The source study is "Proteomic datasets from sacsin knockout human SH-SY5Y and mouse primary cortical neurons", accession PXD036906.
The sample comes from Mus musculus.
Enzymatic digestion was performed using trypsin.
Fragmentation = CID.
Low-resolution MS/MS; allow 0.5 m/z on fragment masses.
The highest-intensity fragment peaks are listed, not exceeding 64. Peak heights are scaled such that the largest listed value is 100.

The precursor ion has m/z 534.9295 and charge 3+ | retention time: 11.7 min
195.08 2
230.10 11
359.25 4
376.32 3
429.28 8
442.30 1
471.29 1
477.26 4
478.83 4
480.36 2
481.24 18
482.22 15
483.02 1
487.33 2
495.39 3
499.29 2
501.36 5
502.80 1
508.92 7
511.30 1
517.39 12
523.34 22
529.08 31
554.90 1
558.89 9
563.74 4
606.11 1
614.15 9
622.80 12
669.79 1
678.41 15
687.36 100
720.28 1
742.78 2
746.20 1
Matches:
1) TQEQC[Carbamidomethyl]VHNETK[TMT6plex]: near certain
PTMs: carbamidomethylation on C5 and a TMT 6/10/11-plex tag on K11; Chemical formula: C62[13C]4H108N19[15N]O24S; Calculated mass: 1601.7671 Da; Precursor mass error: -0.2 ppm; Bond coverage: 8 of 10; Precursor neutral mass: 1601.767 Da
Peaks accounted for:
195.08 2 n/a
230.10 11 b2
359.25 4 n/a
376.32 3 y1
429.28 8 y5²⁺
442.30 1 n/a
471.29 1 n/a
477.26 4 y2
478.83 4 y6²⁺
480.36 2 n/a
481.24 18 n/a
482.22 15 n/a
483.02 1 n/a
487.33 2 n/a
495.39 3 n/a
499.29 2 n/a
501.36 5 y10³⁺
502.80 1 n/a
508.92 7 n/a
511.30 1 n/a
517.39 12 n/a
523.34 22 n/a
529.08 31 p-H2O³⁺
554.90 1 n/a
558.89 9 y7²⁺
563.74 4 b9²⁺
606.11 1 n/a
614.15 9 b10²⁺ or y8-H2O²⁺
622.80 12 y8²⁺
669.79 1 n/a
678.41 15 y9-H2O²⁺
687.36 100 y9²⁺
720.28 1 n/a
742.78 2 n/a
746.20 1 n/a